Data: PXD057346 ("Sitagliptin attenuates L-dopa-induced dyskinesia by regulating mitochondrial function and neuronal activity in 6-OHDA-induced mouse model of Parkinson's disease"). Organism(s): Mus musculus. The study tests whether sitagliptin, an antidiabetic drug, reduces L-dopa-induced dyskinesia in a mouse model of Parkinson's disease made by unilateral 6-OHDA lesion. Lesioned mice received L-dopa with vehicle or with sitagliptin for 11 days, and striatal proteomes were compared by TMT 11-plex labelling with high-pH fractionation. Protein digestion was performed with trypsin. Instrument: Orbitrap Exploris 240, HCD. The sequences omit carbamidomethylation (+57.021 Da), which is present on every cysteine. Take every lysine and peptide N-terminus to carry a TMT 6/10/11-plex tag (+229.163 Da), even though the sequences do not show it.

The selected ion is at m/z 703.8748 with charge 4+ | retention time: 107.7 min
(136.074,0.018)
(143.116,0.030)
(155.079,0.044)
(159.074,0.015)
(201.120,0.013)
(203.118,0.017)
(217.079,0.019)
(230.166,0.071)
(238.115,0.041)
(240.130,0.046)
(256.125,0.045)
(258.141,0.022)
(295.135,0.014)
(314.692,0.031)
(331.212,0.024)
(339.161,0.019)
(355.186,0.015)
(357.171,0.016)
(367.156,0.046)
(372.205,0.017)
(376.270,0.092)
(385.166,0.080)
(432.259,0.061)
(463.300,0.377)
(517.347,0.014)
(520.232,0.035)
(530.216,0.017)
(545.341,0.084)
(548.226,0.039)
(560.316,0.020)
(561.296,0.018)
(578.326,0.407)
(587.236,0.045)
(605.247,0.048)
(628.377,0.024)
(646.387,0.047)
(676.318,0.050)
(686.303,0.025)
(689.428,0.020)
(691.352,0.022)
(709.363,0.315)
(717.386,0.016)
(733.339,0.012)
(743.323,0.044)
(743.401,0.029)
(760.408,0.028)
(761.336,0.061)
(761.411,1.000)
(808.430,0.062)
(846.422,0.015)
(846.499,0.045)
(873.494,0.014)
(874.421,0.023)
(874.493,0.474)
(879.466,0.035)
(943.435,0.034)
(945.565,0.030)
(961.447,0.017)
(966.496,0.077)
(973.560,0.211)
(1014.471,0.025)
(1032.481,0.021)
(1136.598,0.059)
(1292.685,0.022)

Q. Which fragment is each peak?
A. 376.270 [y(1) +K], 463.300 [y(2) +S], 578.326 [y(3) +N(deam)], 709.363 [y(4) +M], 355.186 [y(4)++], 808.430 [y(5) +V], 879.466 [y(6) +A], 966.496 [y(7) +S], 1136.598 [y(9) +GI], 1292.685 [y(11) +GV], 331.212 [b(1) +T], 432.259 [b(2) +T], 545.341 [b(3) +L], 646.387 [b(4) +T], 761.411 [b(5) +D], 874.493 [b(6) +L], 973.560 [b(7) +V], 560.316 [y(3)-H2O], 561.296 [y(3)-NH3], 691.352 [y(4)-H2O], 628.377 [b(4)-H2O], 743.401 [b(5)-H2O], 517.347 [a(3)], 846.499 [a(6)], 945.565 [a(7)], 155.079 [internal PG], 159.074 [internal GT], 201.120 [internal IS], 217.079 [internal TD], 238.115 [internal PGT-H2O], 240.130 [internal GIS-H2O], 256.125 [internal PGT], 258.141 [internal GIS], 385.166 [internal PGTE], 548.226 [internal PGTEY], 605.247 [internal PGTEYG], 136.074 [imm Y], 230.166 [cleaved tag]

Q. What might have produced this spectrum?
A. TTLTDLVPGTEYGVGISAVMN(deam)SK
Assignment confidence: 0.99